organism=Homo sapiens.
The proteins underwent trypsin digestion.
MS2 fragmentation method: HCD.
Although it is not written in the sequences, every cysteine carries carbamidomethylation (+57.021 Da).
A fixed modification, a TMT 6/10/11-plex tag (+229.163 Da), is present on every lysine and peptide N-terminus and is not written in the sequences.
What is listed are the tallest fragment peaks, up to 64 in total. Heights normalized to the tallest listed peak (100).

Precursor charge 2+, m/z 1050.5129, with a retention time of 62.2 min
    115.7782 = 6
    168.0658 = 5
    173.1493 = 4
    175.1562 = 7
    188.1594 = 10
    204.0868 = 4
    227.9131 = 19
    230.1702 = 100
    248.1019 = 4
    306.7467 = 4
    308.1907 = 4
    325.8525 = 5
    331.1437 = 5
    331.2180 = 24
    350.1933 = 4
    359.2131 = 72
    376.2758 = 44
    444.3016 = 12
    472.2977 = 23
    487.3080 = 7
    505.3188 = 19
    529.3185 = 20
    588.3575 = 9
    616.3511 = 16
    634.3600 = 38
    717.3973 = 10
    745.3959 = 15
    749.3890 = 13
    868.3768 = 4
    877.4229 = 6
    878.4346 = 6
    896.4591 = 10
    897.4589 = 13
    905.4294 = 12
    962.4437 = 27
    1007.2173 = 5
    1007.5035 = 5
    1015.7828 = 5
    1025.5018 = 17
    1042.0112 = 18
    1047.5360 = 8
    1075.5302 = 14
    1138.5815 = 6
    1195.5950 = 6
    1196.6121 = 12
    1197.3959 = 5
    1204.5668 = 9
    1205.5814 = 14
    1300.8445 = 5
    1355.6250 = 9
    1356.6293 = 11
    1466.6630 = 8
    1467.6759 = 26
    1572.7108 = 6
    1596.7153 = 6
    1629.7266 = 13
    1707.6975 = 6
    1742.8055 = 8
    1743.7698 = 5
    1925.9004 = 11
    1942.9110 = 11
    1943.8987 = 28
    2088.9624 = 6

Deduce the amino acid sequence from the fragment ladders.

Precursor m/z = 1050.5129, charge = 2+, neutral mass = 2099.011 Da.

y series (read from the C-terminus; start 19.018, water plus a proton):
y1 376.2758: +357.2580 = K(+229.16)
y2 505.3188: +129.0430 = E
y3 634.3600: +129.0412 = E
y4 749.3890: +115.0290 = D
y5 896.4591: +147.0701 = F
y6 1025.5018: +129.0427 = E
y7 1138.5815: +113.0797 = L/I
y8 1195.5950: +57.0135 = G
y9 1355.6250: +160.0300 = C(+57.02)
From: last y ion; to: whole peptide (MH+); difference: 744.39 = an unassigned stretch

Here is the b series, read from the N-terminus and starting from a proton (1.007):
b1 359.2131: +358.2058 = E with the terminal +229.16
b2 472.2977: +113.0846 = L/I
b3 529.3185: +57.0208 = G
b4 616.3511: +87.0326 = S
b5 745.3959: +129.0448 = E
b6 905.4294: +160.0335 = C(+57.02)
b7 962.4437: +57.0143 = G
b8 1075.5302: +113.0865 = L/I
b9 1204.5668: +129.0366 = E
b11 1466.6630: +262.0962 = possibly D + F, or M + M (order not shown)
What is left from the last b ion to MH+ less water: 615.34 = an unassigned stretch

The peptide comes out as ELGSECGIEFDEEK, calculated mass 2099.013 Da. Telling L from I takes more than these masses.

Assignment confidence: 99%
Fragment annotation: {"230.17": "whole tag", "331.14": "CGI internal", "331.22": "a1", "359.21": "b1", "376.28": "y1", "444.30": "a2", "472.30": "b2", "487.31": "y2-H2O", "505.32": "y2", "529.32": "b3", "588.36": "a4", "616.35": "b4", "634.36": "y3", "717.40": "a5", "745.40": "b5", "749.39": "y4", "878.43": "y5-H2O", "896.46": "y5", "905.43": "b6", "962.44": "b7", "1007.50": "y6-H2O", "1025.50": "y6", "1042.01": "precursor-NH3++", "1047.54": "a8", "1075.53": "b8", "1138.58": "y7", "1195.60": "y8", "1204.57": "b9", "1355.63": "y9", "1356.63": "y9 13C", "1466.66": "b11"}